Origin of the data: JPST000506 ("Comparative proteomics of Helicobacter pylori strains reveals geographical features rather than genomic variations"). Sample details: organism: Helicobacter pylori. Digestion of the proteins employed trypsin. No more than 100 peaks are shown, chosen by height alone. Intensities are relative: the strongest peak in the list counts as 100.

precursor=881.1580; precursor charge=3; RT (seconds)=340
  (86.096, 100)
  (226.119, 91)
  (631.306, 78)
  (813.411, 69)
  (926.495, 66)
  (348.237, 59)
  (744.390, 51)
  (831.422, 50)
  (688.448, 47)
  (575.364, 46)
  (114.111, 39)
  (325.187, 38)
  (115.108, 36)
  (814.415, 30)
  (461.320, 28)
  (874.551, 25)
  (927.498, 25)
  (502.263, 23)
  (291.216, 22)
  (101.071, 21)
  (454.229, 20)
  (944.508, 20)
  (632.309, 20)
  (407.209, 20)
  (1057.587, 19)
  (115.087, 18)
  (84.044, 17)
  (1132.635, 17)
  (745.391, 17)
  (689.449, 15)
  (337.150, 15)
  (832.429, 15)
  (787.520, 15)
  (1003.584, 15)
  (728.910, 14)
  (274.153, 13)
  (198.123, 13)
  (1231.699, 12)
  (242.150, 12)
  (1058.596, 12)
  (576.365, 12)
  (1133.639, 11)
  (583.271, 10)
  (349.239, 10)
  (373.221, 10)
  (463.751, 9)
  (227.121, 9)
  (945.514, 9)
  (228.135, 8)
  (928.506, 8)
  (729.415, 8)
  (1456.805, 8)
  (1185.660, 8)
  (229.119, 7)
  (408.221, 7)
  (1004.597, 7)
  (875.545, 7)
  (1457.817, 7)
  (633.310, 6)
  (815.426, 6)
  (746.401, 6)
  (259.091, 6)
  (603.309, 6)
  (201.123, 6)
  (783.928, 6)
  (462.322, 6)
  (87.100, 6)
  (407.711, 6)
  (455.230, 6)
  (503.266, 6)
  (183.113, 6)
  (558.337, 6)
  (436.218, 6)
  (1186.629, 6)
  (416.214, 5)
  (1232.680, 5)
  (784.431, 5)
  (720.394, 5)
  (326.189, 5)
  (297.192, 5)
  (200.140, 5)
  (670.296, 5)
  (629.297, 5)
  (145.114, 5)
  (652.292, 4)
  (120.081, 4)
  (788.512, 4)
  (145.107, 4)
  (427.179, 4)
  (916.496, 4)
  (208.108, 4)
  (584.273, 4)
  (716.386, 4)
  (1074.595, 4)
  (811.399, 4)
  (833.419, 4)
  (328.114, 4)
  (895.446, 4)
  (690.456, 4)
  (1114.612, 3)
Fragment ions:
84.044	immonium E-H2O
86.096	immonium L/I
87.100	immonium L/I isotope
101.071	immonium Q
114.111	reporter ion
115.108	reporter ion
183.113	internal IS-H2O
198.123	internal QP-CO
200.140	internal QV-CO
201.123	internal IS
226.119	internal QP
227.121	internal QP isotope
228.135	internal QV
229.119	internal VE
242.150	internal LQ
259.091	internal EE
274.153	b1
291.216	y1
325.187	internal PQV
326.189	internal PQV isotope
348.237	y2
349.239	y2 isotope
373.221	b2
454.229	internal PQVE
455.230	internal PQVE isotope
461.320	y3
462.322	y3 isotope
502.263	b3
503.266	b3 isotope
558.337	y4-NH3
575.364	y4
576.365	y4 isotope
583.271	internal PQVEE
584.273	internal PQVEE isotope
603.309	a4
631.306	b4
632.309	b4 isotope
633.310	b4 2nd isotope
688.448	y5
689.449	y5 isotope
690.456	y5 2nd isotope
720.394	y12-NH3²⁺
728.910	y12²⁺
729.415	y12²⁺ isotope
744.390	b5
745.391	b5 isotope
746.401	b5 2nd isotope
783.928	y13-H2O²⁺
784.431	y13-H2O²⁺ isotope
787.520	y6
813.411	b6-H2O
814.415	b6-H2O isotope
815.426	b6-H2O 2nd isotope
831.422	b6
832.429	b6 isotope
874.551	y7
926.495	b7-H2O
927.498	b7-H2O isotope
928.506	b7-H2O 2nd isotope
944.508	b7
945.514	b7 isotope
1003.584	y8
1057.587	b8
1058.596	b8 isotope
1114.612	y9-H2O
1132.635	y9
1133.639	y9 isotope
1185.660	b9
1231.699	y10
1456.805	y12
1457.817	y12 isotope
Sequence: [+144.1021]-EVEEISLLQPQVEESVLNLGK[+144.1021] (0.99)
Molecular formula: C111[13C]6H197N27[15N]2O39; Calculated mass: 2640.4465 Da; Intensity explained: 89%; Bond coverage: 19 of 20; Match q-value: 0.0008; Measured neutral mass: 2640.452 Da